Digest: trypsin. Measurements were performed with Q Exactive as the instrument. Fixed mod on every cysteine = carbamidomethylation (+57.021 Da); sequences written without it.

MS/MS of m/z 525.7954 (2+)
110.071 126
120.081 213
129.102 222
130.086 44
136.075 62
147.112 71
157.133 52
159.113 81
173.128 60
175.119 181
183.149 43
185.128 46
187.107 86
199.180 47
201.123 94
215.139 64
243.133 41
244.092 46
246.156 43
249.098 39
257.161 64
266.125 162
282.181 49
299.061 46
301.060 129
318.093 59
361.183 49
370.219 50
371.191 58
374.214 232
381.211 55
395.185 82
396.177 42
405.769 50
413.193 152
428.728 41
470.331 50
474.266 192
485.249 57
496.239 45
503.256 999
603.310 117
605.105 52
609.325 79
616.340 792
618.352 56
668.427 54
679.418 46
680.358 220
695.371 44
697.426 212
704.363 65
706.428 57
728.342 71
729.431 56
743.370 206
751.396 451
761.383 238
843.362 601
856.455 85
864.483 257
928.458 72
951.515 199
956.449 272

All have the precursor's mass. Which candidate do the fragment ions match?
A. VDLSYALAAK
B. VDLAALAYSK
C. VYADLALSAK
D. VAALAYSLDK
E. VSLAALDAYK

Answer E: VSLAALDAYK.

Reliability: 99%
Peak annotations:
| m/z | ion |
|---|---|
| 147.112 | y1 |
| 381.211 | y3 |
| 496.239 | y4 |
| 609.325 | y5 |
| 680.358 | y6 |
| 751.396 | y7 |
| 864.483 | y8 |
| 951.515 | y9 |
| 187.107 | b2 |
| 129.102 | y1-H2O |
| 130.086 | y1-NH3 |
| 282.181 | b3-H2O |
| 159.113 | a2 |
| 136.075 | immonium Y |
Probable co-eluting peptide: HQFISDDLLEQAR (3+), giving y1 175.119, y2 246.156, b2 266.125, y3 374.214, b3 413.193, y4 503.256, y5 616.340, b7 843.362, b8 956.449